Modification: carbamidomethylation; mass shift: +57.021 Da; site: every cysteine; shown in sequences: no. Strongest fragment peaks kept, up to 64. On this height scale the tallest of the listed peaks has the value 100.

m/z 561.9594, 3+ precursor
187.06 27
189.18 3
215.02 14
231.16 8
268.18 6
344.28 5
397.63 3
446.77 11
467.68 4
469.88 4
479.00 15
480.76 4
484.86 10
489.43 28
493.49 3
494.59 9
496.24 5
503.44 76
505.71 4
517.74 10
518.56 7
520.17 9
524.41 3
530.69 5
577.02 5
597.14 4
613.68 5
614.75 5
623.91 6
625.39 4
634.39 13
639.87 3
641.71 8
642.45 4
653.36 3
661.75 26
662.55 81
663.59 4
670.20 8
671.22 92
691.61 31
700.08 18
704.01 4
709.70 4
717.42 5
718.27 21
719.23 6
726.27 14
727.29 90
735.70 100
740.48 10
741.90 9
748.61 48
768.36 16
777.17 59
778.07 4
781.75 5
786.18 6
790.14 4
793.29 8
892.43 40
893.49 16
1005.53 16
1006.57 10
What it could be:
1. DVEPFRKHCLVNGL (confidence 0.99)
Modified residues: only the fixed ones; Formula: C74H118N22O21S; Mass error: +0.1 ppm; Cleavages seen: 5 of 13; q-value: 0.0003; Source protein: 3-isopropylmalate dehydratase (leu2, O14289); Taxon: Schizosaccharomyces pombe; Residues whose order the peaks leave open: D1-V2, P4-V11
Annotated peaks:
187.06: a2
189.18: y2
215.02: b2
344.28: b3
671.22: y11++
691.61: b11++
726.27: b6-H2O or y12-H2O++
735.70: y12++
748.61: b12++
768.36: b13-NH3++ or b13-H2O++
777.17: b13++

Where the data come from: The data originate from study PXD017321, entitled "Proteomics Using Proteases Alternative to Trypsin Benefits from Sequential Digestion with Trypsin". The sample comes from Schizosaccharomyces pombe OY26. The sample: strain: oy26; material: whole cell lysate; extract: in-gel digest with AspN. Cleavage enzyme: Asp-N. Fragmentation by CID; spectra measured on LTQ Orbitrap Elite. Fragment m/z values are accurate only to about 0.5.